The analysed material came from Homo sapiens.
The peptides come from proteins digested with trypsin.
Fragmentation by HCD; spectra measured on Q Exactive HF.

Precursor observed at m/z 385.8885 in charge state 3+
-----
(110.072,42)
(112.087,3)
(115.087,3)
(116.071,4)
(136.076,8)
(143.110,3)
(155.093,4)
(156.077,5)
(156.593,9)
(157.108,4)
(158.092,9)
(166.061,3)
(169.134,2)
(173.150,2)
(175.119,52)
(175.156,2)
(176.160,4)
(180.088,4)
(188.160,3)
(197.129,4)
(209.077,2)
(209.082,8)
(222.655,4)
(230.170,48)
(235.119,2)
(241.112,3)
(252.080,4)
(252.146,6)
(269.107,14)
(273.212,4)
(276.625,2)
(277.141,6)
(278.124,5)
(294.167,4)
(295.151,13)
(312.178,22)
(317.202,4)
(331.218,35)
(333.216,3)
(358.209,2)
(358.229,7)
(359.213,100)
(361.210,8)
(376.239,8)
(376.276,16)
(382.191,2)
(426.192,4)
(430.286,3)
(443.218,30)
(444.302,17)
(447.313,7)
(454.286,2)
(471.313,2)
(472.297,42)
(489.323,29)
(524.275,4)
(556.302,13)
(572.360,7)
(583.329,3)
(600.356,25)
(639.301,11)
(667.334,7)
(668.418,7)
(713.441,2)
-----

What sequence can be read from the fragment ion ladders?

Given a precursor m/z of 385.8885 and a charge of 3+, the neutral mass equals 1154.644 Da.

From the C-terminus, the y series, with water plus one proton (19.018) as its origin:
y1 175.119: +156.101 = R
y2 312.178: +137.059 = H
y3 443.218: +131.040 = M
y4 556.302: +113.084 = L/I
Remainder from the last y ion to MH+: 599.35 = a stretch of undetermined residues

The b series goes from the N-terminus, and its starting value is a proton (1.007):
b1 359.213: +358.206 = E with the terminal +229.16
b2 472.297: +113.084 = L/I
b3 600.356: +128.059 = Q
b4 713.441: +113.085 = L/I
Interval from the last b ion to the full peptide (MH+ less H2O): 424.20 = a stretch of undetermined residues

With a calculated mass of 1154.643 Da, [+229.1629]-EIQLMHR is the matched peptide. The mass differences alone cannot distinguish L from I.

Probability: 99%
Peaks accounted for:
- y1, 175.119
- y2, 312.178
- y2++, 156.593
- y3, 443.218
- y4, 556.302
- b1, 359.213
- b2, 472.297
- b3, 600.356
- b4, 713.441
- y1-H2O, 157.108
- y1-NH3, 158.092
- y2-H2O, 294.167
- y2-NH3, 295.151
- y3-NH3, 426.192
- y5-NH3, 667.334
- b2-H2O, 454.286
- b3-NH3, 583.329
- a1, 331.218
- a2, 444.302
- a3, 572.360
- int. MH-CO, 241.112
- int. MH, 269.107
- int. LMH, 382.191
- Imm-H, 110.072
- Imm-R-NH3, 112.087
- intact tag, 230.170